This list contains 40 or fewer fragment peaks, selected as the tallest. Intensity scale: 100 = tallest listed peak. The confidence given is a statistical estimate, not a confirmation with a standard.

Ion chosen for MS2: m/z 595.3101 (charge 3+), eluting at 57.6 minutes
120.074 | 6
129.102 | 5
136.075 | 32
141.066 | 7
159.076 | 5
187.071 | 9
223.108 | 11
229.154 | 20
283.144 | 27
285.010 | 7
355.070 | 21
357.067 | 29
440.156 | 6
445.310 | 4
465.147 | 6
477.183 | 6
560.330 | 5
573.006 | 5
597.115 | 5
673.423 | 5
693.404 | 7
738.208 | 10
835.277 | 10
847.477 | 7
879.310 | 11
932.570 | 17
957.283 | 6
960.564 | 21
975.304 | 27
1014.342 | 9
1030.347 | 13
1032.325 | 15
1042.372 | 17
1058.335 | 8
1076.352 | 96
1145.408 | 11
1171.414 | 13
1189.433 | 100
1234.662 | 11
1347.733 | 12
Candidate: ADSYLDEGFLLDKKIG
Probability: 0.90
Chemical formula: C81H126N18O27
Calculated mass: 1782.9040 Da
Bond coverage: 6 of 15
From protein: T-complex protein 1 subunit beta (CCT2, P78371)
Protein positions: 210-225
Measured neutral mass: 1782.908 Da
Ions assigned:
120.074 | 6 = unassigned
129.102 | 5 = unassigned
136.075 | 32 = imm(Y)
141.066 | 7 = unassigned
159.076 | 5 = a2
187.071 | 9 = b2
223.108 | 11 = unassigned
229.154 | 20 = unassigned
283.144 | 27 = unassigned
285.010 | 7 = unassigned
355.070 | 21 = unassigned
357.067 | 29 = unassigned
440.156 | 6 = unassigned
445.310 | 4 = y4
465.147 | 6 = unassigned
477.183 | 6 = unassigned
560.330 | 5 = y5
573.006 | 5 = unassigned
597.115 | 5 = unassigned
673.423 | 5 = y6
693.404 | 7 = unassigned
738.208 | 10 = unassigned
835.277 | 10 = unassigned
847.477 | 7 = unassigned
879.310 | 11 = unassigned
932.570 | 17 = unassigned
957.283 | 6 = unassigned
960.564 | 21 = unassigned
975.304 | 27 = unassigned
1014.342 | 9 = unassigned
1030.347 | 13 = unassigned
1032.325 | 15 = unassigned
1042.372 | 17 = unassigned
1058.335 | 8 = unassigned
1076.352 | 96 = unassigned
1145.408 | 11 = unassigned
1171.414 | 13 = unassigned
1189.433 | 100 = unassigned
1234.662 | 11 = y11
1347.733 | 12 = y12

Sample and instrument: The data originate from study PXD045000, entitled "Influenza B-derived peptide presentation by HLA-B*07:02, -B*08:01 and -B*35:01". Species of origin: Homo sapiens. Sample details: strain: C1R.B*07:02; material: B-lymphoblastoid cells; genotype: transfected with HLA-B*07:02; treatment: uninfected; extract: HLA class I peptides immunopurified with W6/32 antibody; fraction: pool 7. No protease digestion was performed before the peptides were measured. Instrument for these spectra: Q Exactive.